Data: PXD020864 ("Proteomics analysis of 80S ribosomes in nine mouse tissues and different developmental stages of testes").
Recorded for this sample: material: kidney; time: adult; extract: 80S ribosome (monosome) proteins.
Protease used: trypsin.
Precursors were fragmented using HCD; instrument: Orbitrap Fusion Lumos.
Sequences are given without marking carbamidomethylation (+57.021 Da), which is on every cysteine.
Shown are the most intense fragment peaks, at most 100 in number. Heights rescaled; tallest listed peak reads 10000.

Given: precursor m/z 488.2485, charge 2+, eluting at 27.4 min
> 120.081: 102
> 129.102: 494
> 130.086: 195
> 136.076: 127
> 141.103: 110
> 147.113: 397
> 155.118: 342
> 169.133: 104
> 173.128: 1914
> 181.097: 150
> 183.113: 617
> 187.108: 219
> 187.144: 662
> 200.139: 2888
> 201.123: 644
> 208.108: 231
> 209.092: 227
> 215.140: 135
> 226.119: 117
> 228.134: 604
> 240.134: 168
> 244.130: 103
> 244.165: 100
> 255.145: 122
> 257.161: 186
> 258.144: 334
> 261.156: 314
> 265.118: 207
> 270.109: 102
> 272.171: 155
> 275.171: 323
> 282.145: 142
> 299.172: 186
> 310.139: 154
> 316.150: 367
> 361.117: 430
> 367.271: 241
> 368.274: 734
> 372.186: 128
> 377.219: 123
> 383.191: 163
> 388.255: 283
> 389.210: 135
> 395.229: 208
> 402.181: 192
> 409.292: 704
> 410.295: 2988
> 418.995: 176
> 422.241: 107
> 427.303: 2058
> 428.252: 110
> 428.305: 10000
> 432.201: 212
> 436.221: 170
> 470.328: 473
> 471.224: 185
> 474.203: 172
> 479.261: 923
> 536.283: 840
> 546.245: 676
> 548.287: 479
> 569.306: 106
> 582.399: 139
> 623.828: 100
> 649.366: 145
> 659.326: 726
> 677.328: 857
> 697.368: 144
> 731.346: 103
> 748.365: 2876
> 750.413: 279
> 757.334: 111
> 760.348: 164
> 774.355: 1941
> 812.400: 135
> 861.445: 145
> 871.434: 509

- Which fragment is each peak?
  y1+ (147.113) | y2+ (275.171) | y3+ (388.255) | y4+ (548.287) | y5+ (677.328) | y6+ (748.365) | y7+ (861.445) | b2+ (228.134) | b3+ (299.172) | y1-H2O+ (129.102) | y1-NH3+ (130.086) | y2-H2O+ (257.161) | y2-NH3+ (258.144) | b3-NH3+ (282.145) | a2+ (200.139) | int(AEC) (361.117) | int(CLQ) (402.181) | int(LAEC) (474.203)

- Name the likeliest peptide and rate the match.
  NLAECLQK 0.99
Probably co-isolated: SLDINCPR/2 at m/z 487.74, with b2+ (201.123) | y2+ (272.171) | b3+ (316.150) | y3+ (432.201) | y4+ (546.245) | y5+ (659.326) | y6+ (774.355)